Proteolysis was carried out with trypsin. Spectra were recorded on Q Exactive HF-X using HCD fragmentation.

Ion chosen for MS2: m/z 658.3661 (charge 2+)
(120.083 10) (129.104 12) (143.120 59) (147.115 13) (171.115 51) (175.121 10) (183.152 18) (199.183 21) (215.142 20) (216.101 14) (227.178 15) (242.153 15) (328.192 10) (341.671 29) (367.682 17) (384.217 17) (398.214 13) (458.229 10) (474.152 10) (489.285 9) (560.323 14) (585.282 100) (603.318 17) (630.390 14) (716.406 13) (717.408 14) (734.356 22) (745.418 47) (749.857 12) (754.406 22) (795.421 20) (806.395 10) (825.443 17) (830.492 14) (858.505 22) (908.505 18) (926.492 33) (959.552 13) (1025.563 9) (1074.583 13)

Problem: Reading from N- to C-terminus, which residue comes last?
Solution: Residue: lysine (K).

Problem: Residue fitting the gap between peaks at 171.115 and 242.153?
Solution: The spacing comes out at 71.038. That corresponds to alanine (A), residue mass 71.037.

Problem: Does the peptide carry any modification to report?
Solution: Reportable modification: yes; deamidation on N7.

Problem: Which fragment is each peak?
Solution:
147.115: y1 +K
630.390: y6
745.418: y7 +N[Deamidated]
858.505: y8 +I
959.552: y9 +T
1074.583: y10 +D
171.115: b2 +GL
242.153: b3 +A
458.229: b5 +DT
129.104: y1-18
143.120: a2

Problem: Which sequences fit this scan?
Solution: GLADTIN[Deamidated]GAEIIK
Est. probability: 0.99